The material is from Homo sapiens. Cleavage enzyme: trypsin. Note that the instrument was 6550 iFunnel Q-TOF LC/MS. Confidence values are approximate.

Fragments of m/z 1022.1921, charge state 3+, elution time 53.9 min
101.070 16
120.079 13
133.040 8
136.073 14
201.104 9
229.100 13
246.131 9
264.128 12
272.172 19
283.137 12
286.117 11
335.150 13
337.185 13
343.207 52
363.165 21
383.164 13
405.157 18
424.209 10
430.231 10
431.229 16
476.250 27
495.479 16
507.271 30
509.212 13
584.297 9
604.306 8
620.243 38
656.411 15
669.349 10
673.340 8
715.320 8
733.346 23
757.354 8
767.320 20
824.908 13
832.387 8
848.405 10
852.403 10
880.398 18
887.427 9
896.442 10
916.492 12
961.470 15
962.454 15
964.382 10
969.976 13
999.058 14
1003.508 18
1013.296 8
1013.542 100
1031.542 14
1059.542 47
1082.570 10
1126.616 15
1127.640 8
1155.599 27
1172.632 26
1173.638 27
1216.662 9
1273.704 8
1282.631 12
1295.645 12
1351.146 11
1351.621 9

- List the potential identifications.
    YQALGAELNVLPFC[+57.0215]SQFIPMEIISAPR | 0.99

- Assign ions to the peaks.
  y2 (272.172) | y3 (343.207) | y6 (656.411) | y8 (916.492) | y9 (1013.542) | y9(2+) (507.271) | y10 (1126.616) | y11 (1273.704) | y14(2+) (824.908) | y17(2+) (1003.508) | b3 (363.165) | b4 (476.250) | b6 (604.306) | b7 (733.346) | b10 (1059.542) | b11 (1172.632) | b11-17 (1155.599) | a10 (1031.542) | int PM-28 (201.104) | int PM (229.100) | int PFC[+57.0215] (405.157) | int PFC[+57.0215]SQ (620.243) | int PFC[+57.0215]SQF (767.320) | imm. Q (101.070) | imm. F (120.079) | imm. Y (136.073) | b11 M+1 (1173.638)

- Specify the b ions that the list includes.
  b3, b4, b6, b7, b10 and b11.

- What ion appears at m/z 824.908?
  m/z 824.908, ion y14(2+), the last 14 residues (CSQFIPMEIISAPR), charge 2+.

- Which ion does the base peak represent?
  Assignment for m/z 1013.542: y9, i.e. the last 9 residues (PMEIISAPR), charge 1+.

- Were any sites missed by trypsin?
  The peptide contains none.